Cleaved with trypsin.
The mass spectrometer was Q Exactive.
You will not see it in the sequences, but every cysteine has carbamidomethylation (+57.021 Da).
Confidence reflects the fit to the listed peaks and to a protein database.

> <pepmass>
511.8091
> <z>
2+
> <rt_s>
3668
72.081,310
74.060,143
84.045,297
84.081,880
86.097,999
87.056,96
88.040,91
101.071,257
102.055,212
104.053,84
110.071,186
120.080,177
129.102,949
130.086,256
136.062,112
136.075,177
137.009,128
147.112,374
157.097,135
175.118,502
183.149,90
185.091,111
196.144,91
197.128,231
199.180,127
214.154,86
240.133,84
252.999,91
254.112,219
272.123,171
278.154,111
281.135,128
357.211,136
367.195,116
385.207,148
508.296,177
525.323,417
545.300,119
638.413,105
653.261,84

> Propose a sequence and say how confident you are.
PSSILPPRR
Match probability: 0.99

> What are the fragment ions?
86.097 [Imm-L/I] | 157.097 [a2] | 175.118 [y1] | 185.091 [b2] | 254.112 [b3-H2O] | 272.123 [b3] | 357.211 [a4] | 367.195 [b4-H2O] | 385.207 [b4] | 508.296 [y4-NH3] | 525.323 [y4] | 638.413 [y5]

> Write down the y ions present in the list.
y1, y4 and y5.

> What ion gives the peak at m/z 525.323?
At m/z 525.323 the ion is y4, which denotes the last 4 residues (PPRR), charge 1+.

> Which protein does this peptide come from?
Microtubule-associated protein 2 (Map2, P15146, Rattus norvegicus), residues 1551 to 1559 (not unique: other genes encoding it, 2).